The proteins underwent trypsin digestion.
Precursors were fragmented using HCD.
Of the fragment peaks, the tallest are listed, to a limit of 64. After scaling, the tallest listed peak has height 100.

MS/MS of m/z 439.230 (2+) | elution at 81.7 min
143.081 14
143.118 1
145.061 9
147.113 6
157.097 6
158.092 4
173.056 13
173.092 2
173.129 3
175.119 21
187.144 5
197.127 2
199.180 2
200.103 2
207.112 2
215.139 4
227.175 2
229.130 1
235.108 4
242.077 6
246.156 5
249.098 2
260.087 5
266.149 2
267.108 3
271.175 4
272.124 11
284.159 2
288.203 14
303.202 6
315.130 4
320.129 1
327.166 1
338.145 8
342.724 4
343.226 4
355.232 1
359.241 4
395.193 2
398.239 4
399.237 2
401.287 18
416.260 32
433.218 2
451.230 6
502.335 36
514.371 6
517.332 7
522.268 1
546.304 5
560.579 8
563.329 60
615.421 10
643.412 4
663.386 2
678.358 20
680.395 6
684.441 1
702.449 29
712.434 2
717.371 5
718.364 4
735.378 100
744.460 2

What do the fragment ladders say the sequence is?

With m/z 439.230 and charge 2+, the precursor has a neutral mass of 876.445 Da.

y series (read from the C-terminus; start 19.018, water plus a proton):
y1 175.119: +156.101 = R
y2 246.156: +71.037 = A
y3 359.241: +113.085 = L/I
y4 416.260: +57.019 = G
y5 563.329: +147.069 = F
y6 678.358: +115.029 = D
y7 735.378: +57.020 = G
From the last y ion to the whole peptide (MH+): 142.07 = a mass that would fit A + A

b ions in order from the N-terminus, measured from a proton (1.007):
b? 143.081: +142.074 = a mass that would fit A + A
b? 200.103: +57.022 = G
b? 315.130: +115.027 = D

Result: <142.074>GDFGLAR, incomplete where a mass is shown. Read L as L or I.

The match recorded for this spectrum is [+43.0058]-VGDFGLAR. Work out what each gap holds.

142.074: [+43.0058]-V, 142.074 by calculation
Total: 876.445 Da calculated, 876.445 Da from the precursor.

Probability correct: 0.99
Ion assignments:
735.378: y7
563.329: y5
416.260: y4
175.119: y1
678.358: y6
143.081: b1
173.056: internal GD
145.061: internal GD-28
717.371: y7-18
546.304: y5-17
246.156: y2
315.130: b3
158.092: y1-17
359.241: y3
200.103: b2
399.237: y4-17
229.130: y2-17